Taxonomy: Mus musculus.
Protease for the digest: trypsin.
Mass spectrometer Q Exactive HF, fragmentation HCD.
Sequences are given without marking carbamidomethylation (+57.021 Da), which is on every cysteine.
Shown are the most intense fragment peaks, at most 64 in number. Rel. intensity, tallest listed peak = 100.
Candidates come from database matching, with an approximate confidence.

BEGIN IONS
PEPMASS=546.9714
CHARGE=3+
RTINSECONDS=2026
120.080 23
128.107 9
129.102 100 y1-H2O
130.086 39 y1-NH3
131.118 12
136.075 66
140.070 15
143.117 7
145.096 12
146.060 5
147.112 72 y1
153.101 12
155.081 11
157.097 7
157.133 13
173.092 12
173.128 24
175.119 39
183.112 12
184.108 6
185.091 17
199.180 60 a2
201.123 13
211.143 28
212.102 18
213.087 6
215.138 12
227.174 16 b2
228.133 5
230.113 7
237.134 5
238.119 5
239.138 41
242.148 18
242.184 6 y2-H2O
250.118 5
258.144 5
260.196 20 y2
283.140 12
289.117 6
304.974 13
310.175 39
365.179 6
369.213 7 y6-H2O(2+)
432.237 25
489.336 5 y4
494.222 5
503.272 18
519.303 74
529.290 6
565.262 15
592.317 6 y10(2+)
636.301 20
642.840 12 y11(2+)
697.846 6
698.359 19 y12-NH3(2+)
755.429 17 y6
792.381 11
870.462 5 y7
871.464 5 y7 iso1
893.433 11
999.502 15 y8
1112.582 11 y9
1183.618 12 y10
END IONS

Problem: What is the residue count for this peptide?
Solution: 14 residues long.

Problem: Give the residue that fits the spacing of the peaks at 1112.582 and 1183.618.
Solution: The distance between the peaks is 71.036, which fits the residue mass of alanine (A), 71.037.

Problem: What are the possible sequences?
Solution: ILQTAIEDHETKLK - 99%

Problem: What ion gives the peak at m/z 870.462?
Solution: m/z 870.462 is due to y7, that is, the last 7 residues (DHETKLK), charge 1+.